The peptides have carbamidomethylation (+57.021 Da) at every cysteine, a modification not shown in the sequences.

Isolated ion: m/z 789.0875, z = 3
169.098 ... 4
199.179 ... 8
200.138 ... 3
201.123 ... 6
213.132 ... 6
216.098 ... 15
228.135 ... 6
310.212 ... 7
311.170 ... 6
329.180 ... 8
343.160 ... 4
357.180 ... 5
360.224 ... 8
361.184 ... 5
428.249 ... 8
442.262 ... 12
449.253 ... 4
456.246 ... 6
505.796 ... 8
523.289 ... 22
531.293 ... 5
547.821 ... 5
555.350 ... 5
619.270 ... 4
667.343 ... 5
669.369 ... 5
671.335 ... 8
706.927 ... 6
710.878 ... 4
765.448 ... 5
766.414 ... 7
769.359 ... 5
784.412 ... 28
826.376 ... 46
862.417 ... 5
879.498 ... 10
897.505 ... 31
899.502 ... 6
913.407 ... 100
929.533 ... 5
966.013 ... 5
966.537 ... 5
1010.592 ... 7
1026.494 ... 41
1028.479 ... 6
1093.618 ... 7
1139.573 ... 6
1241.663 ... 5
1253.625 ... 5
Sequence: VGADINTILITNLLSGMDYNVK selected as M+1
Match probability: 90%
Matched intensity: 74%
Measured neutral mass: 2364.241 Da (M+1 peak)
Peak labels: 360.224 y3+ | 523.289 y4+ | 769.359 y6+ | 826.376 y7+ | 913.407 y8+ | 1026.494 y9+ | 1139.573 y10+ | 1253.625 y11+ | 228.135 b3+ | 343.160 b4+ | 456.246 b5+ | 671.335 b7+ | 784.412 b8+ | 897.505 b9+ | 1010.592 b10+ | 766.414 b8-H2O+ | 879.498 b9-H2O+ | 1093.618 b11-H2O+ | 200.138 a3+ | 428.249 a5+ | 201.123 internal LS | 216.098 internal NT | 311.170 internal INT-H2O | 329.180 internal INT | 357.180 internal GADI

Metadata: Species sampled: Homo sapiens. Experimental condition: material: lung tissue; clinical group: adjacent non-malignant lung tissue; method: nanoLC-MS/MS, Q Exactive Plus, data-dependent, label-free. Fragmentation used: HCD.